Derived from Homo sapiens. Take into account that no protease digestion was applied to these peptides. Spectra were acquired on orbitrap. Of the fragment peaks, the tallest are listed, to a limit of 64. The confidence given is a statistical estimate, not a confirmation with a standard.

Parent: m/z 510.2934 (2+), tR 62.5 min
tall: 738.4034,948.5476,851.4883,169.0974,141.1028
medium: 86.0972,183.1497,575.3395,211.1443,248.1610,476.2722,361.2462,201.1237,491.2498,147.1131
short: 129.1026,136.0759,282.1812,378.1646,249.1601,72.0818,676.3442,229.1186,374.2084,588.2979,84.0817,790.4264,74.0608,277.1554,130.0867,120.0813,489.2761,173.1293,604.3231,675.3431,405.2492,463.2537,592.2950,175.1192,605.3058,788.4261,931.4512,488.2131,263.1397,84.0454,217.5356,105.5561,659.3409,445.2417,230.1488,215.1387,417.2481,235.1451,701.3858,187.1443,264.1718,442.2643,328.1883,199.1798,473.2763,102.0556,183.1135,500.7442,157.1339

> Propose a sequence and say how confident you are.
{"APLYVDITK": "very strong, 99%"}

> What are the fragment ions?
[(72.0818, "imm(V)"), (74.0608, "imm(T)"), (84.0817, "imm(K-NH3)"), (86.0972, "imm(L/I)"), (129.1026, "y1-H2O"), (130.0867, "y1-NH3"), (136.0759, "imm(Y)"), (141.1028, "a2"), (147.1131, "y1"), (169.0974, "b2"), (183.1497, "internal PL-CO"), (187.1443, "internal IT-CO"), (201.1237, "internal DI-CO"), (211.1443, "internal PL"), (215.1387, "internal IT"), (229.1186, "internal DI"), (230.1488, "y2-H2O"), (235.1451, "internal YV-CO"), (248.1610, "y2"), (249.1601, "internal LY-CO"), (263.1397, "internal YV"), (264.1718, "b3-H2O"), (277.1554, "internal LY"), (282.1812, "b3"), (328.1883, "internal VDI"), (361.2462, "y3"), (374.2084, "internal PLY"), (378.1646, "internal YVD"), (417.2481, "a4"), (445.2417, "b4"), (473.2763, "internal PLYV"), (476.2722, "y4"), (491.2498, "internal LYVD"), (575.3395, "y5"), (659.3409, "b6"), (701.3858, "internal PLYVDI"), (738.4034, "y6"), (851.4883, "y7"), (948.5476, "y8")]